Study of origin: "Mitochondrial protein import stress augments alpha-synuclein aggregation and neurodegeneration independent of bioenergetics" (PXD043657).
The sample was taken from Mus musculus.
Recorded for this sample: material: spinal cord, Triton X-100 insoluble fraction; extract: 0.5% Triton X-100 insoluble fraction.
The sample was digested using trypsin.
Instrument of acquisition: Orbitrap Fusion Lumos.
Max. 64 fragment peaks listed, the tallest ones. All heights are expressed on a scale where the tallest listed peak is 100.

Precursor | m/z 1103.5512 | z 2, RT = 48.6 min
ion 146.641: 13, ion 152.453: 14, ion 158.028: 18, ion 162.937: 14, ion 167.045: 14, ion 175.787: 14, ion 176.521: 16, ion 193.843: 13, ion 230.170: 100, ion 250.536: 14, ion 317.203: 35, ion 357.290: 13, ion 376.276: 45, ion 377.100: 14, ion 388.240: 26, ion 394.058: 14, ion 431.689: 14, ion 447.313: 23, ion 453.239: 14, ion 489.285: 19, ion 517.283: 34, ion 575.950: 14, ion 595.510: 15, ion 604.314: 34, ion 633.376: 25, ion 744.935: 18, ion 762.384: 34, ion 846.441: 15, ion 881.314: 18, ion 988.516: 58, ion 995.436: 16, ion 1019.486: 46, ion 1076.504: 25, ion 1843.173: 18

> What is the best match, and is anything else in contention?
* (tmt)-SAESTGAADGAAPEEGEAK(tmt) [99%]

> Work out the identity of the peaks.
m/z 230.170: cleaved tag
m/z 988.516: y(7)
m/z 1019.486: b(9)
m/z 376.276: y(1)
m/z 317.203: b(1)
m/z 517.283: b(3)
m/z 762.384: b(6)
m/z 604.314: b(4)
m/z 388.240: b(2)
m/z 633.376: y(4)
m/z 1076.504: b(10)
m/z 447.313: y(2)
m/z 489.285: a(3)

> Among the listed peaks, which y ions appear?
y1, y2, y4 and y7.

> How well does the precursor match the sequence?
Theoretical m/z = 1103.5474, thus error = +3.4 ppm.

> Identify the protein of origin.
Brain acid soluble protein 1 (Basp1, Q91XV3), residues 128 to 146.